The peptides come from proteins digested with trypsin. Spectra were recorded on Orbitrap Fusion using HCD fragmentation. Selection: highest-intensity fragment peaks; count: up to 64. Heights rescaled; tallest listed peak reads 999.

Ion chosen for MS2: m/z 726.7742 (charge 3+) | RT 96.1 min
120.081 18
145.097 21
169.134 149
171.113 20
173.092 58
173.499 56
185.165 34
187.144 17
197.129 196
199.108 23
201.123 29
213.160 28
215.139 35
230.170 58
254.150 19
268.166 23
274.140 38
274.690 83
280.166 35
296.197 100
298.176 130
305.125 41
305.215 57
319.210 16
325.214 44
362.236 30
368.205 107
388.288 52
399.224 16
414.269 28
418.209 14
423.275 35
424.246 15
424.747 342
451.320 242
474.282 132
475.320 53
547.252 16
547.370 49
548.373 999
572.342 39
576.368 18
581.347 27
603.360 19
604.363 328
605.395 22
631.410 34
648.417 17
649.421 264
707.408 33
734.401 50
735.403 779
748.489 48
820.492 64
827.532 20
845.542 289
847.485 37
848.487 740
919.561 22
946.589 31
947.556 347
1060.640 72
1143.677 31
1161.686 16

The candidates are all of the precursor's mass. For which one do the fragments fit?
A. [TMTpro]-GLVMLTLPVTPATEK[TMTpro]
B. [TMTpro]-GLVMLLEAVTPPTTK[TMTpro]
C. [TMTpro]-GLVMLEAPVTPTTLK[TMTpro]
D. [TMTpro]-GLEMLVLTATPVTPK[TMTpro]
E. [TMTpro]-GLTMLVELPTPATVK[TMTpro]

Best fit: D
Matched b and y fragment ions: 4 for A, 4 for B, 4 for C, 17 for D and 8 for E.

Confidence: 99%
Matched peaks: TA-28 internal at 145.097; PV-28 internal at 169.134; TP-28 internal at 171.113; TA internal at 173.092; LV-28 internal at 185.165; LT-28 internal at 187.144; PV internal at 197.129; TP internal at 199.108; VT internal at 201.123; LV internal at 213.160; LT internal at 215.139; TAT internal at 274.140; y2^2+ at 274.690; TPV-18 internal at 280.166; TPV internal at 298.176; cleaved tag at 305.215; y3^2+ at 325.214; b1 at 362.236; TPVT internal at 399.224; y5-18^2+ at 414.269; y5^2+ at 423.275; y1 at 451.320; b2 at 475.320; y2 at 548.373; a3 at 576.368; b3 at 604.363; y3-18 at 631.410; y3 at 649.421; a4 at 707.408; b4 at 735.403; y4 at 748.489; a5 at 820.492; y5-18 at 827.532; y5 at 845.542; b5 at 848.487; a6 at 919.561; y6 at 946.589; b6 at 947.556; b7 at 1060.640; b8-18 at 1143.677; b8 at 1161.686